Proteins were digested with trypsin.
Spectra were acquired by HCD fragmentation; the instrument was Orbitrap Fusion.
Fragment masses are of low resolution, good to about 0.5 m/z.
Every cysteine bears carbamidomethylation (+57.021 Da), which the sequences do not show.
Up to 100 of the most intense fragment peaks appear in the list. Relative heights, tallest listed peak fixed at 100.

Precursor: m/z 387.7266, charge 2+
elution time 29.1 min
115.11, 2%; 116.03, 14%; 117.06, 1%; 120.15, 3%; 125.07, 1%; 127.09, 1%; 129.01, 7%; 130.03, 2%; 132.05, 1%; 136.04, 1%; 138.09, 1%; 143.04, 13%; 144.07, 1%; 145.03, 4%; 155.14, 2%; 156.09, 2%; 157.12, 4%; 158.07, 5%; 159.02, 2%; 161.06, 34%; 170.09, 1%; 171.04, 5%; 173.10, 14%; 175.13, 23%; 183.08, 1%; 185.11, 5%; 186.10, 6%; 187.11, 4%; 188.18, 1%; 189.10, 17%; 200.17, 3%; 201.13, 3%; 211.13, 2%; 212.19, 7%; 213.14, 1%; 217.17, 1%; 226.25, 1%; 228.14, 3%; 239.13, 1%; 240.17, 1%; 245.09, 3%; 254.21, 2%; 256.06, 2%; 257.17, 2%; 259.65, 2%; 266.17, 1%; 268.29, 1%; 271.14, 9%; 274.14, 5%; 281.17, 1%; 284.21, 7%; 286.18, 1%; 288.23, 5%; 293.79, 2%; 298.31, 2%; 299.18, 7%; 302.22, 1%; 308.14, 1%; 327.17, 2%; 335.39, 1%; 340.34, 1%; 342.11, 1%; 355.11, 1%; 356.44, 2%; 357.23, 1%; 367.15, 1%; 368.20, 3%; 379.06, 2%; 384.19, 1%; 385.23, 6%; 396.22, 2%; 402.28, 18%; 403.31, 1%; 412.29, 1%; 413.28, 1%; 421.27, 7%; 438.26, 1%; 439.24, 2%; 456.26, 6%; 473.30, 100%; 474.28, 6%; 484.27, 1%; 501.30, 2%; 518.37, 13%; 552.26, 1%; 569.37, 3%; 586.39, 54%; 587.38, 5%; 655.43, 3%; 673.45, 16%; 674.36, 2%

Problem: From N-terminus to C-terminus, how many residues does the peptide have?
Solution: It contains 7 residues.

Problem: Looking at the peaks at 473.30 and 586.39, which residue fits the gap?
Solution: The difference is 113.09, which corresponds to leucine or isoleucine (L/I), residue mass 113.08.

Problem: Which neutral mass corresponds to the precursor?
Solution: 773.439 Da, i.e. (m/z − 1.00728) × 2.

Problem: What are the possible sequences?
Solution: TSIANLR - near certain

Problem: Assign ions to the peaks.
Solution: 473.30 [y_4] | 586.39 [y_5] | 161.06 [a_2] | 175.13 [y_1] | 402.28 [y_3] | 189.10 [b_2] | 673.45 [y_6] | 271.14 [y_2-17] | 284.21 [b_3-18] | 474.28 [y_4 13C] | 385.23 [y_3-17] | 456.26 [y_4-17] | 288.23 [y_2] | 587.38 [y_5 13C] | 158.07 [y_1-17] | 274.14 [a_3] | 171.04 [b_2-18] | 157.12 [y_1-18] | 569.37 [y_5-17] | 655.43 [y_6-18] | 674.36 [y_6 13C] | 403.31 [y_3 13C]

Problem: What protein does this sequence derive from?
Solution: Carbonic anhydrase (HKX05_06225, A0A7Y7QU92, Sphingomonas sanguinis), residues 165 to 171; the same sequence is also encoded elsewhere (other genes: 4).

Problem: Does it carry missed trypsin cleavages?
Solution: Missed cleavages: none.